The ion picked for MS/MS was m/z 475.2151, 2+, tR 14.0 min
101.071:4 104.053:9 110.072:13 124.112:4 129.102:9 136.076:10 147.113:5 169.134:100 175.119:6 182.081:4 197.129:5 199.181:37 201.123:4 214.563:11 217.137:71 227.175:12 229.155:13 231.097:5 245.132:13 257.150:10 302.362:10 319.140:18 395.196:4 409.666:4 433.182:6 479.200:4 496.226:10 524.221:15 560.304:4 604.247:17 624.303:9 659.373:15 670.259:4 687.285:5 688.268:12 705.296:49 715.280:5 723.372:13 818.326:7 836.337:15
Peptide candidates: {"LMTGNNHY": "99%"}
Theoretical neutral mass: 948.4124 Da
Mass error: +3.5 ppm
Bonds covered: 6 of 7
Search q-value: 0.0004
Measured neutral mass: 948.416 Da
Stretches of unproven order: G4-N5
Interpreted peaks:
217.137: a2
705.296: y6
319.140: y2
604.247: y5
836.337: y7
245.132: b2
110.072: imm. H
688.268: y6-NH3
136.076: imm. Y
104.053: imm. M
818.326: y7-H2O
433.182: y3
687.285: y6-H2O
409.666: y7-H2O^2
182.081: y1

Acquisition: The sample originates from Legionella pneumophila. The peptides result from digestion with trypsin. Precursors were fragmented using HCD; instrument: Q Exactive.